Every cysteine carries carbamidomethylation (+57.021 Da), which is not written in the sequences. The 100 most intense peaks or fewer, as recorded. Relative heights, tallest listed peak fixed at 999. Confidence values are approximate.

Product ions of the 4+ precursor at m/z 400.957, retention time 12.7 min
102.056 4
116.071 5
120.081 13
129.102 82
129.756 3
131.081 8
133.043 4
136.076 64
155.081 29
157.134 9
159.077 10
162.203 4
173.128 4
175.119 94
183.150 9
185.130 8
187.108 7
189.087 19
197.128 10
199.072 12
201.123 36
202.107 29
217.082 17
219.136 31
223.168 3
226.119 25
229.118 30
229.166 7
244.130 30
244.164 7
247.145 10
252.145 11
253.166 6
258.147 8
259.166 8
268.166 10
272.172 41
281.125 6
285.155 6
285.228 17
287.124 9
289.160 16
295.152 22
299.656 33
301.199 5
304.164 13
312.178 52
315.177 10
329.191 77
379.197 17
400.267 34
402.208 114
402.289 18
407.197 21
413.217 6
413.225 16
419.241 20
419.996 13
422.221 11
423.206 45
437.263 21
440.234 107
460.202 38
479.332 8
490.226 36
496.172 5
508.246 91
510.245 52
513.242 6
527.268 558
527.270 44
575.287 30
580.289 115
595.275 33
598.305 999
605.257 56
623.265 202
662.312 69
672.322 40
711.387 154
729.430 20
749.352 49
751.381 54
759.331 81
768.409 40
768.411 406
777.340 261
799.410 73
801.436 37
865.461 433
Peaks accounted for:
y5 598.305
y4 527.268
y8 865.461
y7 768.411
y6 711.387
y5-H2O 580.289
y3 440.234
y1 175.119
immonium Y 136.076
y7-NH3 751.381
y2 312.178
y4-NH3 510.245
y3-NH3 423.206
int(DTDK) 460.202
a2 201.123
y5^2 299.656
int(DK) 244.130
b2 229.118
int(PG) 155.081
y2-NH3 295.152
int(DT-CO) 189.087
int(DT) 217.082
y8^3 289.160
int(DT-H2O) 199.072
int(AS) 159.077
int(PGI) 268.166
int(IA-CO) 157.134
int(IA) 185.130
int(AS-CO) 131.081
Call: IDTDKYPGIASQHR - 0.99
Modifications: none
Formula: C69H109N21O23
Bonds covered: 9 of 13
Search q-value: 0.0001
Precursor neutral mass: 1599.799 Da
Order not shown by the fragments: I1-D2, T3-Y6

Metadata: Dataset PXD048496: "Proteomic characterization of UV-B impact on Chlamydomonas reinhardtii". Source organism: Chlamydomonas reinhardtii. Sample conditions: material: cells, membrane-enriched pellet; treatment: UV-B; time: 16 h; medium: High Salt Medium. Digestion protease: trypsin. Source instrument: Q Exactive HF.